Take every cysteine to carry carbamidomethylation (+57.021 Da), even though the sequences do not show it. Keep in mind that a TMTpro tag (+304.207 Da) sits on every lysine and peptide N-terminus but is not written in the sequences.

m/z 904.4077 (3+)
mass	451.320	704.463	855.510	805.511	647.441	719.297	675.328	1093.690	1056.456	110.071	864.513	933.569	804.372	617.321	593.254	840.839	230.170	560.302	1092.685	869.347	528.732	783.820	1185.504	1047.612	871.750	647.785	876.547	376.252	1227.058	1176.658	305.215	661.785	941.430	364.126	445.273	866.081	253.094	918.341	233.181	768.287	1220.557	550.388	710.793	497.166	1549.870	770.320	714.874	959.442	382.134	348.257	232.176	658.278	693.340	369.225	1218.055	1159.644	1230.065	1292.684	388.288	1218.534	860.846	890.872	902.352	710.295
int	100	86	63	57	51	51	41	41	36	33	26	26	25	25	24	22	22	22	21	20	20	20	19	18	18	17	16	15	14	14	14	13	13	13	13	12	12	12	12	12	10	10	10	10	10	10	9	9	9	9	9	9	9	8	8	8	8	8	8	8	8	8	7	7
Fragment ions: 110.071 = immonium H | 253.094 = internal HD | 305.215 = tag ion | 348.257 = a1 | 364.126 = internal DEH-H2O | 376.252 = b1 | 382.134 = internal DEH | 445.273 = b2-H3PO4 | 451.320 = y1 | 497.166 = internal DDEH | 528.732 = b7-H3PO4++ | 550.388 = y2 | 560.302 = b3-H3PO4 | 593.254 = b8-H3PO4++ | 647.441 = y3 | 658.278 = b3 | 661.785 = b9-H3PO4++ | 675.328 = b4-H3PO4 | 704.463 = y4 | 714.874 = y11++ | 719.297 = b10-H3PO4++ | 768.287 = b10++ | 783.820 = b11-H3PO4++ | 804.372 = b5-H3PO4 | 805.511 = y5 | 840.839 = b12-H3PO4++ | 869.347 = b13-H3PO4++ | 871.750 = precursor-H3PO4+++ | 876.547 = y6 | 902.352 = b5 | 918.341 = b13++ | 933.569 = y7 | 941.430 = b6-H3PO4 | 1047.612 = y8 | 1056.456 = b7-H3PO4 | 1176.658 = y9 | 1185.504 = b8-H3PO4
Suggested sequence: AS(+79.97)DDEHDEHDENGATGPVK
Certainty: 0.99
Modifications: phosphorylation on S2; Theoretical neutral mass: 2710.2005 Da; Precursor mass error: +0.3 ppm; Intensity explained: 69%; Bonds covered: 13 of 18; Species: Homo sapiens; Neutral mass: 2710.201 Da; Peptide ends: one end was not made by the enzyme; Stretches of unproven order: S2-D3, D4-E5, H6-E8, H9-D10

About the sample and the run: The material is from Homo sapiens. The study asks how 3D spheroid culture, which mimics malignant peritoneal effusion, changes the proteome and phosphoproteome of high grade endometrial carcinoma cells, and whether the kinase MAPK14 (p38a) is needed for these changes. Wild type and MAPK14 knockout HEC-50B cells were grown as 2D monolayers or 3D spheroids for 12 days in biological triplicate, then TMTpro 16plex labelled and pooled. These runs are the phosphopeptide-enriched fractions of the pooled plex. The sample: strain: HEC-50B; material: cells; time: 12 days culture; extract: phosphopeptides (Fe-NTA enrichment); mixed conditions: wild type and MAPK14 knockout, 2D monolayer and 3D spheroid; fraction: 3. The digestion used trypsin. MS2 spectra: HCD, acquired on Orbitrap Exploris 480.